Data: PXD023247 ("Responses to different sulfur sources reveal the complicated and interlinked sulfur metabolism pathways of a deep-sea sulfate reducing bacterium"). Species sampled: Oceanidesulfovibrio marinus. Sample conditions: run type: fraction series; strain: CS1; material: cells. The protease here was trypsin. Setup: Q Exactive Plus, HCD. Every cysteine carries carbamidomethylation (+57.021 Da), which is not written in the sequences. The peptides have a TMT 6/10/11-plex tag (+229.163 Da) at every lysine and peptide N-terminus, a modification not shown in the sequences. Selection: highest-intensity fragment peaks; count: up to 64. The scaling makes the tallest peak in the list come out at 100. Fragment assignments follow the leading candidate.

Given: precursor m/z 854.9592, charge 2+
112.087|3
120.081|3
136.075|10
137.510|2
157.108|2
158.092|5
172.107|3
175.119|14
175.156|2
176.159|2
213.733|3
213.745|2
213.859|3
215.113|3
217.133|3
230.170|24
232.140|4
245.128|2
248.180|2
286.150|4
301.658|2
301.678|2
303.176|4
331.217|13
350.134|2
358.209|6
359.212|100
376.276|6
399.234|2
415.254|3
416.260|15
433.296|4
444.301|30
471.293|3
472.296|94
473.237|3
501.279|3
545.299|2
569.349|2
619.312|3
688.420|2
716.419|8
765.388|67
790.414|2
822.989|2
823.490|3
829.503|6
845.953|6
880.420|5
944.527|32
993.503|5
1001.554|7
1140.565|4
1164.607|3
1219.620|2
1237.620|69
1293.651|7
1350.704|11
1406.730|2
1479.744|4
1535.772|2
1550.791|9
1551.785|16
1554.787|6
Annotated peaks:
175.119,y1
232.140,y2
303.176,y3
416.260,y4
545.299,y5
765.388,y7
880.420,y8
993.503,y9
1140.565,y10
1237.620,y11
619.312,y11^2
1350.704,y12
359.212,b1
472.296,b2
569.349,b3
716.419,b4
829.503,b5
944.527,b6
1001.554,b7
1164.607,b8
1293.651,b9
1406.730,b10
157.108,y1-H2O
158.092,y1-NH3
215.113,y2-NH3
286.150,y3-NH3
399.234,y4-NH3
331.217,a1
444.301,a2
688.420,a4
845.953,parent-H2O^2
217.133,int PF-CO
245.128,int PF
350.134,int GYE
358.209,int IPF
471.293,int IPFL
473.237,int PFLD
112.087,Imm-R-NH3
120.081,Imm-F
136.075,Imm-Y
230.170,whole tag
Ranked matches:
#1 EIPFLDGYELAGR, near certain, 99%
PTMs: only the fixed ones
Formula: C76[13C]4H122N17[15N]O23
Monoisotopic mass: 1707.9035 Da
Mass error: +0.2 ppm
Neutral mass: 1707.904 Da